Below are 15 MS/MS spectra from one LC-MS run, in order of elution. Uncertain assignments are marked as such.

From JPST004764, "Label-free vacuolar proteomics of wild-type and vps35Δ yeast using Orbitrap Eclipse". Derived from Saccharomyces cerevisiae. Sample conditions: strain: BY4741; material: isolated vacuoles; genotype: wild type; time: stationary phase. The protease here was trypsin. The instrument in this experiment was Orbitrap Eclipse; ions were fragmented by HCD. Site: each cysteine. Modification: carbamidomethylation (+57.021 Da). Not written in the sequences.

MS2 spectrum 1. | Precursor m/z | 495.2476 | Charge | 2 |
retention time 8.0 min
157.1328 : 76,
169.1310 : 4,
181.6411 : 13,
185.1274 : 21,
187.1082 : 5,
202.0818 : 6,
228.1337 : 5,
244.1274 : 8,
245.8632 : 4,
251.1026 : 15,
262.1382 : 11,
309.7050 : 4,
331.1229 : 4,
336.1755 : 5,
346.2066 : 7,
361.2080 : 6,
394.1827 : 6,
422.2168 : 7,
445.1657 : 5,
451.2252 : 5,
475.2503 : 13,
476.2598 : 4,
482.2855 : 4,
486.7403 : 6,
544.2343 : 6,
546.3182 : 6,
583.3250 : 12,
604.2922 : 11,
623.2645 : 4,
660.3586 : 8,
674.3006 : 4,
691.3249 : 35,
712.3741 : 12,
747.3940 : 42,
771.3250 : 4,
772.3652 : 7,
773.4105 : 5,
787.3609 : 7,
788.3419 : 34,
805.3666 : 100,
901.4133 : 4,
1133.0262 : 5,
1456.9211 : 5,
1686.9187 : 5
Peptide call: ALNSENVDK
Conf.: secure
Chemical formula: C40H68N12O17
Bonds covered: 6 of 8
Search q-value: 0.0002
Observed mass: 988.481 Da
Identified fragments:
157.1328	a2
185.1274	b2
202.0818	int NS
228.1337	int LN
244.1274	y2-H2O
262.1382	y2
331.1229	int NSE
361.2080	y3
394.1827	y7-H2O 2+
445.1657	int NSEN
475.2503	y4
604.2922	y5
674.3006	y6-NH3
691.3249	y6
787.3609	y7-H2O
788.3419	y7-NH3
805.3666	y7

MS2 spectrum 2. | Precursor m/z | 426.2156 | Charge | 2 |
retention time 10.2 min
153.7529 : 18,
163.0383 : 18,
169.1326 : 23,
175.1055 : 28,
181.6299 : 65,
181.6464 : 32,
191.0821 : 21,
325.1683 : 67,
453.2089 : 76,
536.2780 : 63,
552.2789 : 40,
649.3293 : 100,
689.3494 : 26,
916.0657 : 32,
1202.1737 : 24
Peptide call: TTPVYDR
Conf.: secure
Chemical formula: C37H58N10O13
Bonds covered: 3 of 6
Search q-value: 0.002
Observed mass: 850.417 Da
Identified fragments:
175.1055	a2
325.1683	y5 2+
453.2089	y3
552.2789	y4
649.3293	y5

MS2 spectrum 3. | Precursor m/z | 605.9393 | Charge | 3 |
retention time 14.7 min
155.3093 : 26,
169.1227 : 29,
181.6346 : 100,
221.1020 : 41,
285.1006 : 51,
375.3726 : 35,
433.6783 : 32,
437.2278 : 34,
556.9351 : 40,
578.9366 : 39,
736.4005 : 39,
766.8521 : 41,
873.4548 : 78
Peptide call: M(ox)HGTGDDNVHFQNSLK
Conf.: uncertain
Observed mass: 1814.796 Da
Identified fragments:
221.1020	b2-CH4SO
285.1006	b2
437.2278	y7 2+
736.4005	y6
873.4548	y7

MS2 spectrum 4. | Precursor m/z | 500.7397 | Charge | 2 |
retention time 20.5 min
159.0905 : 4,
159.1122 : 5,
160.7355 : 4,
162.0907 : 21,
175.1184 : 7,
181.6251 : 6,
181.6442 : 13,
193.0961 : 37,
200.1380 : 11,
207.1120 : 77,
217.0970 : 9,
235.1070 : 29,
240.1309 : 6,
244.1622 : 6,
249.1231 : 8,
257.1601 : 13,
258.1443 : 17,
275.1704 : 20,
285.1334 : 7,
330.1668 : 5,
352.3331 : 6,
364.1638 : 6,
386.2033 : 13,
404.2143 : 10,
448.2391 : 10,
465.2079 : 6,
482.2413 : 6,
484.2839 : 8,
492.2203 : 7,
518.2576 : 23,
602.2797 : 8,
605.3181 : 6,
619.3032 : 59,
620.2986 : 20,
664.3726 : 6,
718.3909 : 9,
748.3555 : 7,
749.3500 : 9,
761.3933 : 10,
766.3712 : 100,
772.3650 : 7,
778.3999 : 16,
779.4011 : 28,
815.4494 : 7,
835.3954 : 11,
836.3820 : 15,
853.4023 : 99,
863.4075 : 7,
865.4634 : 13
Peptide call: FSFTNEQK
Conf.: secure
Chemical formula: C45H65N11O15
Bonds covered: 6 of 7
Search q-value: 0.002
Observed mass: 999.465 Da
Identified fragments:
207.1120	a2
217.0970	b2-H2O
235.1070	b2
249.1231	int FT
257.1601	y2-H2O
258.1443	y2-NH3
275.1704	y2
364.1638	b3-H2O
386.2033	y3-H2O
404.2143	y3
465.2079	b4-H2O
518.2576	y4
602.2797	y5-NH3
619.3032	y5
748.3555	y6-H2O
749.3500	y6-NH3
766.3712	y6
835.3954	y7-H2O
836.3820	y7-NH3
853.4023	y7

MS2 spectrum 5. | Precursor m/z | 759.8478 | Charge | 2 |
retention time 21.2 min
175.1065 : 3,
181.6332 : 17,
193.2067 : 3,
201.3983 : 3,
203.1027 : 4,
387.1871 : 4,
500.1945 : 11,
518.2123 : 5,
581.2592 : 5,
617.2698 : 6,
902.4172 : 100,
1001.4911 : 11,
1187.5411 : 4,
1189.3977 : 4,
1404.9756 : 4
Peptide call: TTEDAVPGTDEEVR
Conf.: probable
Chemical formula: C61H99N17O28
Bonds covered: 4 of 13
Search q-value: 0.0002
Observed mass: 1517.681 Da
Identified fragments:
175.1065	a2
203.1027	b2
500.1945	b5-H2O
518.2123	b5
617.2698	b6
902.4172	y8
1001.4911	y9
1187.5411	y11

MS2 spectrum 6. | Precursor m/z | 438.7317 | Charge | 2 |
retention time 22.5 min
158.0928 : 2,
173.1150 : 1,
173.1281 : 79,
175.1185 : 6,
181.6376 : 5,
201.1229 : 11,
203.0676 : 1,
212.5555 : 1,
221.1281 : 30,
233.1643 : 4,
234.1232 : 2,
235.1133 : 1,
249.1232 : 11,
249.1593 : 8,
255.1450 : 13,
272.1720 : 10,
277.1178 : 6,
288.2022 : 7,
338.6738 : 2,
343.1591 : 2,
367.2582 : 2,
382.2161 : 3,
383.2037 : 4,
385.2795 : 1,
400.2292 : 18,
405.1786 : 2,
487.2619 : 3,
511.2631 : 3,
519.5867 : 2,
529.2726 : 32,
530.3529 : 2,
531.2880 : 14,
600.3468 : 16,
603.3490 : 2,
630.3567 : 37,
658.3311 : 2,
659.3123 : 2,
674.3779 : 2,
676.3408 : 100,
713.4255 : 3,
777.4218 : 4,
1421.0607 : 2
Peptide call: SLFEQPR
Conf.: secure
Chemical formula: C39H61N11O12
Bonds covered: 5 of 6
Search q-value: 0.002
Observed mass: 875.449 Da
Identified fragments:
158.0928	y1-NH3
173.1281	a2
175.1185	y1
201.1229	b2
249.1232	int FE-CO
255.1450	y2-NH3
272.1720	y2
277.1178	int FE
338.6738	y5 2+
382.2161	y3-H2O
383.2037	y3-NH3
400.2292	y3
405.1786	int FEQ
511.2631	y4-H2O
529.2726	y4
658.3311	y5-H2O
659.3123	y5-NH3
676.3408	y5

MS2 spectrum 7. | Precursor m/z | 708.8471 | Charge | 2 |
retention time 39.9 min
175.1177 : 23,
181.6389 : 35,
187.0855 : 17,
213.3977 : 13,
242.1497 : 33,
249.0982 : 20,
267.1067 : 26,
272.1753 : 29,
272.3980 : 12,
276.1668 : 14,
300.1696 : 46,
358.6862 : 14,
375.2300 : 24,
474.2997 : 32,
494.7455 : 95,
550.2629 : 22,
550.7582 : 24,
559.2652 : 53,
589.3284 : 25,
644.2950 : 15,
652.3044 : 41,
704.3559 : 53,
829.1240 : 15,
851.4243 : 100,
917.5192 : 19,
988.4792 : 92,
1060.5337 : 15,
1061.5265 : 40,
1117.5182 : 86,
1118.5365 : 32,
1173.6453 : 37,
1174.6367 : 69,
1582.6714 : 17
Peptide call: LWEHFDDVVTR
Conf.: secure
Chemical formula: C65H93N17O19
Bonds covered: 10 of 10
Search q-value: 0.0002
Observed mass: 1415.680 Da
Identified fragments:
175.1177	y1
249.0982	int EH-H2O
267.1067	int EH
272.1753	a2
276.1668	y2
300.1696	b2
375.2300	y3
474.2997	y4
494.7455	y8 2+
550.2629	y9-H2O 2+
550.7582	y9-NH3 2+
559.2652	y9 2+
589.3284	y5
652.3044	y10 2+
704.3559	y6
851.4243	y7
988.4792	y8
1117.5182	y9

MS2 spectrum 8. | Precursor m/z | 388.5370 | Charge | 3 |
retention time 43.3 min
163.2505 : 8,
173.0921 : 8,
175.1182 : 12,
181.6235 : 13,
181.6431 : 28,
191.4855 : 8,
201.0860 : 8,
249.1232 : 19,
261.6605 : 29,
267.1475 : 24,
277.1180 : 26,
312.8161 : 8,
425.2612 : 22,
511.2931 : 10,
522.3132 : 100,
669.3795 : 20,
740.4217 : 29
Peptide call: FFEAFPHLR
Conf.: secure
Chemical formula: C58H78N14O12
Bonds covered: 5 of 8
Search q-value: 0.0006
Observed mass: 1162.589 Da
Identified fragments:
173.0921	int EA-CO
175.1182	y1
201.0860	int EA
249.1232	int FE-CO
261.6605	y4 2+
267.1475	a2
277.1180	int FE
425.2612	y3
522.3132	y4
669.3795	y5
740.4217	y6

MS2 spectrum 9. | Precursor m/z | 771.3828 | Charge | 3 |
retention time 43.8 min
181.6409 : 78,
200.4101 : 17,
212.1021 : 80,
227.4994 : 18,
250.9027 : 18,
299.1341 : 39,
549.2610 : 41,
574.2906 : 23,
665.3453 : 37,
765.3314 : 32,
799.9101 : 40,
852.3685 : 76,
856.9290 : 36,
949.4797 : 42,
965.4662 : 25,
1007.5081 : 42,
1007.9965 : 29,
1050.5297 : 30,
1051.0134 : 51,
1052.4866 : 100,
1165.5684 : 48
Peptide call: PNSPSILDHSVISISTDTGSER
Conf.: probable
Chemical formula: C96H158N28O38
Bonds covered: 7 of 21
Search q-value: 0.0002
Observed mass: 2311.127 Da
Identified fragments:
212.1021	b2
299.1341	b3
549.2610	y5
574.2906	b11 2+
665.3453	b13-H2O 2+
765.3314	y7
852.3685	y8
1007.5081	y19 2+
1051.0134	y20 2+
1052.4866	y10
1165.5684	y11

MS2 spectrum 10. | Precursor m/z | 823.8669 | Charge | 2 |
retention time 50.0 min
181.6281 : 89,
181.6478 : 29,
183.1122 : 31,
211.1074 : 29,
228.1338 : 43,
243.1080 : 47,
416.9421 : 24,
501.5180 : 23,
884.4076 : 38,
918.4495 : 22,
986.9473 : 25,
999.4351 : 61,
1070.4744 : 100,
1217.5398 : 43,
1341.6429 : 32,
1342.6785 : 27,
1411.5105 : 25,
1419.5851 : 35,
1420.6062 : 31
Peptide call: LNDSFADDLENGLHS
Conf.: probable
Chemical formula: C69H103N19O28
Bonds covered: 6 of 14
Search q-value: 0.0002
Observed mass: 1645.719 Da
Identified fragments:
211.1074	b2-NH3
228.1338	b2
243.1080	y2
884.4076	y8
999.4351	y9
1070.4744	y10
1217.5398	y11

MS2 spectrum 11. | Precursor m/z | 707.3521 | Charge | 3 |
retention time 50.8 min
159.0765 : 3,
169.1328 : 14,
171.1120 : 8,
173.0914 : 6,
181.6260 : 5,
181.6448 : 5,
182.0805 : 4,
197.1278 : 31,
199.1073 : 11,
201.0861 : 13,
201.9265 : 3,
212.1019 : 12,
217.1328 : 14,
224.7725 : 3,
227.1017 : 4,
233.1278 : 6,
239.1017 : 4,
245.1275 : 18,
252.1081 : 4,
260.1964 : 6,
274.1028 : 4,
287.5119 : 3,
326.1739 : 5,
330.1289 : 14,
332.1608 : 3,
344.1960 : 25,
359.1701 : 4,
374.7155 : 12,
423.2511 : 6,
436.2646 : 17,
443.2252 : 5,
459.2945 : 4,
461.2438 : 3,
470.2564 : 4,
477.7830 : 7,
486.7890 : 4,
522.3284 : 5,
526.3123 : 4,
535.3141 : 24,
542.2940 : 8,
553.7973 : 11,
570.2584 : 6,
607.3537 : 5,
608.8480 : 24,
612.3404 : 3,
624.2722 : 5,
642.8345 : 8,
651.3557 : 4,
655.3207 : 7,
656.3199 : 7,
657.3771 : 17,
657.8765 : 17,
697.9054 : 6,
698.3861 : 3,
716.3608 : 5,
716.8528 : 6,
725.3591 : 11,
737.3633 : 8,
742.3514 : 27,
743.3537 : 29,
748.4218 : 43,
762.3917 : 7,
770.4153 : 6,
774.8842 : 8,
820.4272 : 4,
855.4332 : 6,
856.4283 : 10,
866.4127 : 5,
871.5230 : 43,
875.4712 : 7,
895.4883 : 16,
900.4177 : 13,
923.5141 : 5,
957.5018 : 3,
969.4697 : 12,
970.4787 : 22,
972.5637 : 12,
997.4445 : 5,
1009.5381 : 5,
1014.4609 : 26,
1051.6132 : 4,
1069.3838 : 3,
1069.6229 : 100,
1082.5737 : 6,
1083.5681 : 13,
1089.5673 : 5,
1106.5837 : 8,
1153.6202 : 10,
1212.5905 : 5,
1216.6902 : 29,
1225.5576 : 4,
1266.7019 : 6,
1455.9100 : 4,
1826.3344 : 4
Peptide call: SADVNHLYNPNFPEVYLK
Conf.: secure
Chemical formula: C98H142N24O29
Bonds covered: 11 of 17
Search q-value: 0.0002
Observed mass: 2119.034 Da
Identified fragments:
159.0765	b2
260.1964	y2
274.1028	b3
374.7155	y6 2+
522.3284	y4
553.7973	y9 2+
624.2722	b6
737.3633	b7
748.4218	y6
895.4883	y7
900.4177	b8
997.4445	b9-NH3
1009.5381	y8
1014.4609	b9
1089.5673	y9-NH3
1106.5837	y9
1225.5576	b11

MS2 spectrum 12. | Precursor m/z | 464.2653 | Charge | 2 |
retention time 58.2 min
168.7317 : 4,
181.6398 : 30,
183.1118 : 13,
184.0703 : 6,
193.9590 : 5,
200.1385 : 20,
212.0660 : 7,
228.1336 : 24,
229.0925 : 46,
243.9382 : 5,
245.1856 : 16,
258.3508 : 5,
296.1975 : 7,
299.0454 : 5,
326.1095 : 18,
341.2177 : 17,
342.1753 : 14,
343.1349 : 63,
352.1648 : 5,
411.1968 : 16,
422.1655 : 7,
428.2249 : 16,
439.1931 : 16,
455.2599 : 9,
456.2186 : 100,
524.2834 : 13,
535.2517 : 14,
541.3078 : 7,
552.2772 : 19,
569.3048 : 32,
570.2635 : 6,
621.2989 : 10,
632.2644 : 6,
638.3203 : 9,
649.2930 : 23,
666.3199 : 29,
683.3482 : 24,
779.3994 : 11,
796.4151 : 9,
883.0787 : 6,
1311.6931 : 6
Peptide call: NNNLINIL
Conf.: secure
Chemical formula: C40H70N12O13
Bonds covered: 5 of 7
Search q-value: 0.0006
Observed mass: 926.516 Da
Identified fragments:
200.1385	int NL-CO
212.0660	b2-NH3
228.1336	int NL
229.0925	b2
245.1856	y2
326.1095	b3-NH3
341.2177	y3-H2O
342.1753	int NNL
343.1349	b3
428.2249	a4
439.1931	b4-NH3
455.2599	precursor-H2O 2+
456.2186	b4
541.3078	a5
552.2772	b5-NH3
569.3048	b5
666.3199	b6-NH3
683.3482	b6
779.3994	b7-NH3

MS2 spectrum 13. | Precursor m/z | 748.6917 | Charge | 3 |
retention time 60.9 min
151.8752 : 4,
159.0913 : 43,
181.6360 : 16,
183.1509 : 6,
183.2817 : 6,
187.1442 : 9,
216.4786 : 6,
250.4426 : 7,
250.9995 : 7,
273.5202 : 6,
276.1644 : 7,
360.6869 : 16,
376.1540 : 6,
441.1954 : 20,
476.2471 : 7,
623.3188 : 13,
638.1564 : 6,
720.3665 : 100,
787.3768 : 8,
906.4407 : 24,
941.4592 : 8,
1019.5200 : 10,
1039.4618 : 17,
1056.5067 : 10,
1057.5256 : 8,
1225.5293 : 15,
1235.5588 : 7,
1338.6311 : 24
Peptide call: GIGNCHIDTAWLWPFAETR
Conf.: probable
Chemical formula: C102H146N28O28S
Bonds covered: 7 of 18
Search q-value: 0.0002
Observed mass: 2243.053 Da
Identified fragments:
159.0913	immonium W
276.1644	y2
360.6869	y6 2+
476.2471	y4
623.3188	y5
720.3665	y6
906.4407	y7
1019.5200	y8
1039.4618	b10
1225.5293	b11
1338.6311	b12

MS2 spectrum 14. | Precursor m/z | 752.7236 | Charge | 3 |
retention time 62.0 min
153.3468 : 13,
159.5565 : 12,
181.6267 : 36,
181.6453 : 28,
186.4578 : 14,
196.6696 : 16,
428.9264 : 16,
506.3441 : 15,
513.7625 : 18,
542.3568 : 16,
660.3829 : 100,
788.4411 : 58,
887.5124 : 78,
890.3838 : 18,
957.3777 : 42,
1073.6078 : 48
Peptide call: M(ox)LYETTSDLLSVVQPQFLR
Conf.: probable
Chemical formula: C101H162N24O32S
Bonds covered: 5 of 18
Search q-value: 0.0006
Observed mass: 2255.149 Da
Identified fragments:
660.3829	y5
788.4411	y6
887.5124	y7
957.3777	b8
1073.6078	y9

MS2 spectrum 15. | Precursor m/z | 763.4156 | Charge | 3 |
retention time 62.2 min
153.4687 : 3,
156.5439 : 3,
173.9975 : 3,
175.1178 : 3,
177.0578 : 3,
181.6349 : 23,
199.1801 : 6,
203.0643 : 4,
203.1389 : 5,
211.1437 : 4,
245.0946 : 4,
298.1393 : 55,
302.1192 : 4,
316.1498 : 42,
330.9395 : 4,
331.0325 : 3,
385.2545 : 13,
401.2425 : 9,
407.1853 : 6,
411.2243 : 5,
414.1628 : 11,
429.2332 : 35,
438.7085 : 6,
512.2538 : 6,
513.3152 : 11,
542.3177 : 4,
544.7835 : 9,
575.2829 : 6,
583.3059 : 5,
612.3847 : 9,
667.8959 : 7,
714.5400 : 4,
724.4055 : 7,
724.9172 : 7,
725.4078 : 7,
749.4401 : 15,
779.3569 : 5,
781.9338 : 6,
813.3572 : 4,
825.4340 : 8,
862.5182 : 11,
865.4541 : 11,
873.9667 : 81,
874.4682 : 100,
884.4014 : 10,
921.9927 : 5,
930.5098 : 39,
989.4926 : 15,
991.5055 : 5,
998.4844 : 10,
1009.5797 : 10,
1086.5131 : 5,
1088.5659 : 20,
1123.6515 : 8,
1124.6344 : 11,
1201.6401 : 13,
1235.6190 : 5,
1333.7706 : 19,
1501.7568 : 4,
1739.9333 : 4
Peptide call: DSLILPSDNPLNFLHVQPLR
Conf.: secure
Chemical formula: C104H166N28O30
Bonds covered: 16 of 19
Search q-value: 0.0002
Observed mass: 2287.225 Da
Identified fragments:
175.1178	y1
203.0643	b2
211.1437	int LP
298.1393	b3-H2O
316.1498	b3
385.2545	y3
411.2243	b4-H2O
414.1628	int PSDN
429.2332	b4
513.3152	y4
542.3177	b5
612.3847	y5
724.4055	y12 2+
749.4401	y6
781.9338	y13 2+
825.4340	y14 2+
862.5182	y7
865.4541	y15-NH3 2+
873.9667	y15 2+
874.4682	y15 2+ isotope
921.9927	y16-NH3 2+
930.5098	y16 2+
1009.5797	y8
1123.6515	y9
1333.7706	y11